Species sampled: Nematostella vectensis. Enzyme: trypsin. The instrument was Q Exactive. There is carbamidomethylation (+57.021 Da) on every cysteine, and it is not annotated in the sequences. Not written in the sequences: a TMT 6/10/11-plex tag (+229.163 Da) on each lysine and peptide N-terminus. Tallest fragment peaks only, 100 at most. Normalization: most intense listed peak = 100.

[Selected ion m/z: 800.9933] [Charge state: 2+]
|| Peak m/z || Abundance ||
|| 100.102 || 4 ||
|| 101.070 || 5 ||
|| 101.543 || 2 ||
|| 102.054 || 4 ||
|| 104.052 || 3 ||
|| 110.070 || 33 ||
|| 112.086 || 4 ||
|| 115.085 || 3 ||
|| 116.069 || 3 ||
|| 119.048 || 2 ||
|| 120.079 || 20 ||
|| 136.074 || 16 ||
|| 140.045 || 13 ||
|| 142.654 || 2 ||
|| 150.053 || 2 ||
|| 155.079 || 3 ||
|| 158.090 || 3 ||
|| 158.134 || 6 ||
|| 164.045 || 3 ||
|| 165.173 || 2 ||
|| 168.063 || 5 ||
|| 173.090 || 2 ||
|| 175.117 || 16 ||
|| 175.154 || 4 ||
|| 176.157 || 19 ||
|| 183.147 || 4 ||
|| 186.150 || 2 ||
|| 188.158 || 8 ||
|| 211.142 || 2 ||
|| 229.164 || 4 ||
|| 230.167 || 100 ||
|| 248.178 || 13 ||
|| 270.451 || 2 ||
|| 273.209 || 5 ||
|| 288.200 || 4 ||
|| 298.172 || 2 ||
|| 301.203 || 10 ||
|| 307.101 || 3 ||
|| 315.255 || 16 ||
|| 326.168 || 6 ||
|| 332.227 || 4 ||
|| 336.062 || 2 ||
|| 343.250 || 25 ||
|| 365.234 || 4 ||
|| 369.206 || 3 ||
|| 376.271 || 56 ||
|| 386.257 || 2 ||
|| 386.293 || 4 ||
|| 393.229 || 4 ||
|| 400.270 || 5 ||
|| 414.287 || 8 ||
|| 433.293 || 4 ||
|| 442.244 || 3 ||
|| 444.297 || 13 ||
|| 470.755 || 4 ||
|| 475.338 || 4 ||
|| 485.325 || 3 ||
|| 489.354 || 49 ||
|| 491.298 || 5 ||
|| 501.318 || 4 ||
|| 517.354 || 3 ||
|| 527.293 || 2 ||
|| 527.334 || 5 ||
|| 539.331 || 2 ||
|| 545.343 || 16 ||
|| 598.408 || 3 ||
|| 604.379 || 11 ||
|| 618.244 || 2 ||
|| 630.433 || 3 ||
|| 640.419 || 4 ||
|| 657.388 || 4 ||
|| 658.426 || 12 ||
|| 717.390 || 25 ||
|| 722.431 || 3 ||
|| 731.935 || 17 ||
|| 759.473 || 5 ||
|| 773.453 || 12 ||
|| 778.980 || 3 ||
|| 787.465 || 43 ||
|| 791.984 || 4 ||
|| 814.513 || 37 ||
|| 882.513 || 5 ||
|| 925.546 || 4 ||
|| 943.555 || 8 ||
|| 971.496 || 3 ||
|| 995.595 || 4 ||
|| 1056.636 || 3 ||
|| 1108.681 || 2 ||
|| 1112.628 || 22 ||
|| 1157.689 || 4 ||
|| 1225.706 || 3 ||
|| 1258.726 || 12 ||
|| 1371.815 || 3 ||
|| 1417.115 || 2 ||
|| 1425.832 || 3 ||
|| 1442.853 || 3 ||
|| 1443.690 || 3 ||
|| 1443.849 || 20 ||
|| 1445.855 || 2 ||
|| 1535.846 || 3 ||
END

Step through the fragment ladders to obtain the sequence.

The precursor at m/z 800.9933, charge 2+, has a neutral mass of 1599.972 Da.

y series, read from the C-terminus, beginning at water plus a proton (19.018):
y1 376.271: +357.253 = K(+229.16)
y2 489.354: +113.083 = L/I
y3 604.379: +115.025 = D
y5 814.513: +210.134 = possibly L/I + P (order not shown)
y6 943.555: +129.042 = E
y7 1056.636: +113.081 = L/I
y8 1157.689: +101.053 = T
y9 1258.726: +101.037 = T
Difference between MH+ and the last y ion: 342.25 = L/I with the terminal +229.16

Beginning at a proton (1.007), read the b ions from the N-terminus:
b1 343.250: +342.243 = L/I with the terminal +229.16
b2 444.297: +101.047 = T
b3 545.343: +101.046 = T
b4 658.426: +113.083 = L/I
b5 787.465: +129.039 = E
b? 1112.628: +325.163 = residues left unassigned
b? 1225.706: +113.078 = L/I
Subtracting water and the last b ion from MH+: 357.26 = K(+229.16)

Reading, N- to C-terminus: LTTLE[gap 210.134]DLK (unresolved stretches are given as masses). L is written for L/I.

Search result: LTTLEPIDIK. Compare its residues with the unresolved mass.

210.134 Da is PI, whose residues add up to 210.137.
Its calculated mass is 1599.985 Da, and the precursor gives 1599.972.

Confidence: 0.99
Fragment assignments: imm(E) (102.05), cleaved tag (230.17), a1 (315.26), internal PID (326.17), b1 (343.25), y1 (376.27), b2 (444.30), y2 (489.35), a3 (517.35), b3-H2O (527.33), b3 (545.34), y3 (604.38), a4 (630.43), b4-H2O (640.42), b4 (658.43), a5 (759.47), b5 (787.47), prec-H2O^2+ (791.98), y5 (814.51), y6-H2O (925.55), y6 (943.56), y7 (1056.64), b8 (1112.63), y8 (1157.69), b9 (1225.71), y9 (1258.73)